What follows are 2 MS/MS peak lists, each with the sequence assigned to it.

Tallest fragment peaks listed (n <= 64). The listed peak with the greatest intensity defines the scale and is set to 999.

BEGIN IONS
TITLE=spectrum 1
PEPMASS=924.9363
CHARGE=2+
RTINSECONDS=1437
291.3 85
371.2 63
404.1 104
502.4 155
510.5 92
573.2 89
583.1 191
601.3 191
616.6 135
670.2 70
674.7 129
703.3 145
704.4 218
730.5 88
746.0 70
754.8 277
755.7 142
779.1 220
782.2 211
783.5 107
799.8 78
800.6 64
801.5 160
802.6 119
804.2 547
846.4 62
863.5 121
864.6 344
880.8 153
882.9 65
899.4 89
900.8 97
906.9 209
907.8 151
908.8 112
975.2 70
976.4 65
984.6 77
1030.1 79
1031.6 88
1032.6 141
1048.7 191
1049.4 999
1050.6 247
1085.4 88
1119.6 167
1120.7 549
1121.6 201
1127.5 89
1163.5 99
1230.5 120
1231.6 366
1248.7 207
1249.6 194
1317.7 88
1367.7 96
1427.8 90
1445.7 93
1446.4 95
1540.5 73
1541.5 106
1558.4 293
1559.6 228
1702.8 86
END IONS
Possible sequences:
  EIVC(+57.02)VQAGQC(+57.02)GN(+0.98)QIGSK (confidence 0.85)
  EIVC(+57.02)VQAGQC(+57.02)GNQ(+0.98)IGSK (confidence 0.10)
Too few site-determining ions to place the modification firmly.
Modifications: carbamidomethylation on C4, carbamidomethylation on C10 and deamidation on N12; Monoisotopic mass: 1847.8506 Da; Protein's organism: Trypanosoma brucei
Peak annotations (first sequence):
291.3 → y3
404.1 → y4
704.4 → y7
864.6 → y8
1049.4 → y10
1120.7 → y11
1248.7 → y12
674.7 → y13(2+)
804.2 → y15(2+)
502.4 → b4
601.3 → b5
1317.7 → b12
1445.7 → b13
1702.8 → b16
846.4 → y8-18
1032.6 → y10-17
1231.6 → y12-17
783.5 → b7-17
1127.5 → b10-18
1427.8 → b13-18
1540.5 → b14-18
1121.6 → y11 isotope
1249.6 → y12 isotope

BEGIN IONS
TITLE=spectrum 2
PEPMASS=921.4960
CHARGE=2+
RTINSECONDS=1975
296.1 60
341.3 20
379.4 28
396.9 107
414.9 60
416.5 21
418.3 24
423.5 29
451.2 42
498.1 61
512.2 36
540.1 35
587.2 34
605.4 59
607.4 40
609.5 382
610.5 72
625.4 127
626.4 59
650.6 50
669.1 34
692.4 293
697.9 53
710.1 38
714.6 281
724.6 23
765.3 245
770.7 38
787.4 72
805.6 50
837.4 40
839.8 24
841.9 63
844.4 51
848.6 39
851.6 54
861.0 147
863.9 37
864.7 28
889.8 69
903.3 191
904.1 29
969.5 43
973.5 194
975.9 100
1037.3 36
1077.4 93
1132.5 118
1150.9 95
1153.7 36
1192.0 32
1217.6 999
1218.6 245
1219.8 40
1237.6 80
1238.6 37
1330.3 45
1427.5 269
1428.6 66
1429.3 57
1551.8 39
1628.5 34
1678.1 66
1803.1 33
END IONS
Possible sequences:
  LTVTPIPM(+15.99)PALSPTMEK (confidence 0.98)
Modifications: oxidation on M8; Monoisotopic mass: 1840.9678 Da; Protein's organism: Trypanosoma brucei
Peak annotations:
605.4 → y5
692.4 → y6
973.5 → y9
1217.6 → y11
609.5 → y11(2+)
1427.5 → y13
714.6 → y13(2+)
765.3 → y14(2+)
512.2 → b5
625.4 → b6
1237.6 → b12
587.2 → y5-18
787.4 → y7-18
296.1 → b3-18
607.4 → b6-18
1132.5 → b11-18
626.4 → b6 isotope
1218.6 → y11 isotope
1238.6 → b12 isotope
1428.6 → y13 isotope

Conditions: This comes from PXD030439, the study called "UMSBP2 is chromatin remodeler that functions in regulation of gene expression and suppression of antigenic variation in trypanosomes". Species of origin: Trypanosoma brucei. Enzymatic digestion was performed using trypsin. Tandem mass spectra were obtained on LTQ Orbitrap by means of CID fragmentation. Low-resolution MS/MS; allow 0.5 m/z on fragment masses.